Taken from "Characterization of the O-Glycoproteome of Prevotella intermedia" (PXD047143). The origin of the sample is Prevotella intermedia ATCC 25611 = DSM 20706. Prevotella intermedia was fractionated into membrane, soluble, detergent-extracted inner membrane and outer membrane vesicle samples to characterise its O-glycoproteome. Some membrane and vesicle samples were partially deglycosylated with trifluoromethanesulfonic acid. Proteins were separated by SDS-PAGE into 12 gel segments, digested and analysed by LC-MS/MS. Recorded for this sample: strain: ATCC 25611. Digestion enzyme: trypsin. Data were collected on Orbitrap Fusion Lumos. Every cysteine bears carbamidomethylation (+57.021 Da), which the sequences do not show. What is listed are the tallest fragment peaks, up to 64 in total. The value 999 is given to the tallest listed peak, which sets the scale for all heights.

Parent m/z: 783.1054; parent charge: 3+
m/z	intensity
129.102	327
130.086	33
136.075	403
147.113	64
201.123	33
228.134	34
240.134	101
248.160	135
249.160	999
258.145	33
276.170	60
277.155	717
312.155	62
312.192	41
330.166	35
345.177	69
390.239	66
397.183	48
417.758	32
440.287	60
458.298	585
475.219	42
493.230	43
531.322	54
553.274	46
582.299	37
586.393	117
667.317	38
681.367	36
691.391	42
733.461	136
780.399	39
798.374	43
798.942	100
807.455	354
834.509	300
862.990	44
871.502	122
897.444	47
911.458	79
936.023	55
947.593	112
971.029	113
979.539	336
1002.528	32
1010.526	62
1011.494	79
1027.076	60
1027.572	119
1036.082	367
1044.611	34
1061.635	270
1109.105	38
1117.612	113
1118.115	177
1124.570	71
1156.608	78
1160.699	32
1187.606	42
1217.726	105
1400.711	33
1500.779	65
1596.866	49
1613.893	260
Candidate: IYISEKPGNQGVNLTFKPITK
Confidence: 0.99
Other candidates: -
Mods: none | Chemical formula: C108H175N27O31 | Mass error: -0.2 ppm | Explained intensity: 90% | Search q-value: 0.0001 | Neutral mass: 2346.294 Da
Annotated peaks: 129.102: y1-H2O; 130.086: y1-NH3; 136.075: imm Y; 147.113: y1; 201.123: internal IS; 228.134: internal NL; 240.134: internal EK-H2O; 248.160: y2; 249.160: a2; 258.145: internal EK; 276.170: internal FK; 277.155: b2; 312.155: internal ISE-H2O; 312.192: internal PIT; 330.166: internal ISE; 345.177: internal SEK; 390.239: b3; 397.183: internal PGNQ; 417.758: y7++; 440.287: y4-H2O; 458.298: y4; 493.230: internal YISE; 531.322: y9++; 553.274: internal PGNQGV; 586.393: y5; 733.461: y6; 798.942: y15-NH3++; 807.455: y15++; 834.509: y7; 862.990: y16-NH3++; 871.502: y16++; 936.023: y17++; 947.593: y8; 971.029: y18-NH3++; 979.539: y18++; 1002.528: b9; 1027.076: y19-H2O++; 1027.572: y19-NH3++; 1036.082: y19++; 1044.611: y9-NH3; 1061.635: y9; 1109.105: y20-NH3++; 1117.612: y20++; 1118.115: y20++ isotope; 1160.699: y10; 1187.606: b11; 1217.726: y11; 1400.711: b13; 1613.893: y15